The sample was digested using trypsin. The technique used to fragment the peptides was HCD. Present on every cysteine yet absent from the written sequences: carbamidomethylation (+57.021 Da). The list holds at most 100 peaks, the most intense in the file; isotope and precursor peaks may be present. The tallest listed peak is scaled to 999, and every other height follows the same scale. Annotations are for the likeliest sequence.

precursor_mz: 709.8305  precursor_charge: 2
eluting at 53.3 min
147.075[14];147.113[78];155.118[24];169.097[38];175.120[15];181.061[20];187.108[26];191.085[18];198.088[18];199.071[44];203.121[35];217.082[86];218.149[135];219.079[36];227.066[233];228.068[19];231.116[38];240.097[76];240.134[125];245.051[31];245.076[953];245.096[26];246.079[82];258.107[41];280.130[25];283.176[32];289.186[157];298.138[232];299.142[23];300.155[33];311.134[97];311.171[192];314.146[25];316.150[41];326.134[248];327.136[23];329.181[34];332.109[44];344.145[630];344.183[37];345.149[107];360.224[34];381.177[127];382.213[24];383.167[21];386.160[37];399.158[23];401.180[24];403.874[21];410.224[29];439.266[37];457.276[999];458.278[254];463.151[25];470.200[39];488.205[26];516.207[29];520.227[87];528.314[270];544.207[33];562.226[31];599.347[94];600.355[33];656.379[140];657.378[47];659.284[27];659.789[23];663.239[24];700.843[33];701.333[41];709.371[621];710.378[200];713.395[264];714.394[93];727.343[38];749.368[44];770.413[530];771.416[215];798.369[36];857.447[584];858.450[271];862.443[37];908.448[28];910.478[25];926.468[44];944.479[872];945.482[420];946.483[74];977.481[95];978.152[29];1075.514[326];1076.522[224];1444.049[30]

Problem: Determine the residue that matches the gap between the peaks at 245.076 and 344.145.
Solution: The spacing comes out at 99.069. That corresponds to valine (V), residue mass 99.068.

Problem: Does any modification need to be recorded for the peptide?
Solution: Nope.

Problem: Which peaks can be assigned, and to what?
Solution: 147.11 y1; 218.15 y2; 289.19 y3; 360.22 y4; 457.28 y5; 528.31 y6; 599.35 y7; 713.40 y9; 770.41 y10; 857.45 y11; 944.48 y12; 1075.51 y13; 245.08 b2; 344.15 b3; 926.47 y12-H2O; 227.07 b2-H2O; 326.13 b3-H2O; 544.21 b5-H2O; 217.08 a2; 316.15 a3; 169.10 int(AP); 191.09 int(MS-CO); 203.12 int(VM-CO); 219.08 int(MS); 231.12 int(VM); 240.13 int(AAP); 311.17 int(AAPA); 228.07 b2-H2O 13C; 246.08 b2 13C; 327.14 b3-H2O 13C; 345.15 b3 13C; 458.28 y5 13C; 600.36 y7 13C; 714.39 y9 13C; 771.42 y10 13C; 858.45 y11 13C; 945.48 y12 13C; 946.48 y12 13C2; 1076.52 y13 13C

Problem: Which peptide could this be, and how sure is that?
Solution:
  EDVMSSGGGAAPAAAK (confidence 99%)